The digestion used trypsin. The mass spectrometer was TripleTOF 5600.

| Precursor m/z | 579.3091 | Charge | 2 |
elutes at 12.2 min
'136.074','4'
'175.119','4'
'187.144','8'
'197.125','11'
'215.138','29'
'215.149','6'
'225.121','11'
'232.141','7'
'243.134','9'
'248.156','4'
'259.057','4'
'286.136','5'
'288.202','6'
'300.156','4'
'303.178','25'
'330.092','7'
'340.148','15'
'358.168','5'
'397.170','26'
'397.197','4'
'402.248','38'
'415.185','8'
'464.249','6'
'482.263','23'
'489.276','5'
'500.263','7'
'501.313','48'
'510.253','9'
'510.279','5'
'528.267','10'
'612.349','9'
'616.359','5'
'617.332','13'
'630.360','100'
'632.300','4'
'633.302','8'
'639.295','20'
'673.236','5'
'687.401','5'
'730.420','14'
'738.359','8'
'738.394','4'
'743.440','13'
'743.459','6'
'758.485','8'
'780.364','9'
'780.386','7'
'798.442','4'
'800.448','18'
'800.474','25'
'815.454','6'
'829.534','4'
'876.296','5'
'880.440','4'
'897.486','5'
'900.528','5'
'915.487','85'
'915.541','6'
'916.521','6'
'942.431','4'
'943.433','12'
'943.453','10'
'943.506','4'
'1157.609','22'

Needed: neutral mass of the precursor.
Result 1156.604 Da; calc: (m/z − 1.00728) × 2.

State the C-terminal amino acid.
Arginine (R).

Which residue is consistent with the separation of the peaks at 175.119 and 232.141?
Gap of 57.022 observed, consistent with residue mass 57.021 for glycine (G).

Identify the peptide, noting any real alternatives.
EIDGLEVVAGR
Confidence in the match: confident, 99%

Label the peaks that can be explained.
175.119: y1+; 215.138: a2+; 225.121: b2-H2O+; 232.141: y2+; 243.134: b2+; 300.156: int GLE; 303.178: y3+; 340.148: b3-H2O+; 397.170: b4-H2O+; 402.248: y4+; 415.185: b4+; 501.313: y5+; 510.253: b5-H2O+; 528.267: b5+; 612.349: y6-H2O+; 630.360: y6+; 639.295: b6-H2O+; 738.359: b7-H2O+; 743.440: y7+; 800.474: y8+; 897.486: y9-H2O+; 915.487: y9+

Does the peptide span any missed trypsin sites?
It has none.

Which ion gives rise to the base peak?
It is y6+ at m/z 630.360: the last 6 residues (EVVAGR), charge 1+.